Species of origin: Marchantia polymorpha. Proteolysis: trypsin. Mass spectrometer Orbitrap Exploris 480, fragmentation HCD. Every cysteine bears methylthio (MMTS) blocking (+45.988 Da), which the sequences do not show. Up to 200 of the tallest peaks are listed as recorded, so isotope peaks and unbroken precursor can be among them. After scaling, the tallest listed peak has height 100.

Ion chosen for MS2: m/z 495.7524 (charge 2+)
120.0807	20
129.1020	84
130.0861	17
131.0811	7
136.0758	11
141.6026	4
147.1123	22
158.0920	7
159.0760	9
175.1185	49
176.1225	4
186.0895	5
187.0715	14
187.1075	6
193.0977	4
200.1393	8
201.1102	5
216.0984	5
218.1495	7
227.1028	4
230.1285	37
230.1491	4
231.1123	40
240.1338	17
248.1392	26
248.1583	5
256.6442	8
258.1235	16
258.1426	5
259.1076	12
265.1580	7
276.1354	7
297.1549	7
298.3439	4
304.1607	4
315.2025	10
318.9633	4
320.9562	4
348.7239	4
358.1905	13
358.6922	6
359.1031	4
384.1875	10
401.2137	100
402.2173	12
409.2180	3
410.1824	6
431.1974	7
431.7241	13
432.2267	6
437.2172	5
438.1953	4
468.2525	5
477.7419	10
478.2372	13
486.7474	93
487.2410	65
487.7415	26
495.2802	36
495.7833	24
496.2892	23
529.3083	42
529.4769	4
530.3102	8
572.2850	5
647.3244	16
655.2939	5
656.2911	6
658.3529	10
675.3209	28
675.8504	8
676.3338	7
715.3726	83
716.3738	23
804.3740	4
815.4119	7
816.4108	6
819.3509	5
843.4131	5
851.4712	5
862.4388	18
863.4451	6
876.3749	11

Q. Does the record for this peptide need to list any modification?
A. Negative.

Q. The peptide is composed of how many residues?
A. The peptide has 8 residues.

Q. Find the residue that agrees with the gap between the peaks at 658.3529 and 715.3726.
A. The distance between the peaks is 57.0197, which fits the residue mass of glycine (G), 57.0215.

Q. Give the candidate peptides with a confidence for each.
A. QFGEKPER
How sure: near certain

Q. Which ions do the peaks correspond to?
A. 120.0807 Imm-F; 158.0920 y1-NH3; 159.0760 internal GE-CO; 175.1185 y1; 176.1225 y1 isotope; 187.0715 internal GE; 227.1028 internal PE; 230.1491 internal EK-CO; 240.1338 internal EK-H2O; 248.1392 a2; 256.6442 y4-NH3^2+; 258.1235 b2-H2O; 258.1426 internal EK; 259.1076 b2-NH3; 265.1580 y4^2+; 276.1354 b2; 304.1607 y2; 358.1905 y6^2+; 358.6922 y6^2+ isotope; 384.1875 y3-NH3; 401.2137 y3; 402.2173 y3 isotope; 431.7241 y7^2+; 432.2267 y7^2+ isotope; 486.7474 prec-H2O^2+; 487.2410 prec-NH3^2+; 487.7415 prec-NH3^2+ isotope; 529.3083 y4; 530.3102 y4 isotope; 572.2850 b5-H2O; 658.3529 y5; 715.3726 y6; 716.3738 y6 isotope; 862.4388 y7; 863.4451 y7 isotope

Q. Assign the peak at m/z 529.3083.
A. m/z: 529.3083 | Ion: y4 | Description: the last 4 residues (KPER), charge 1+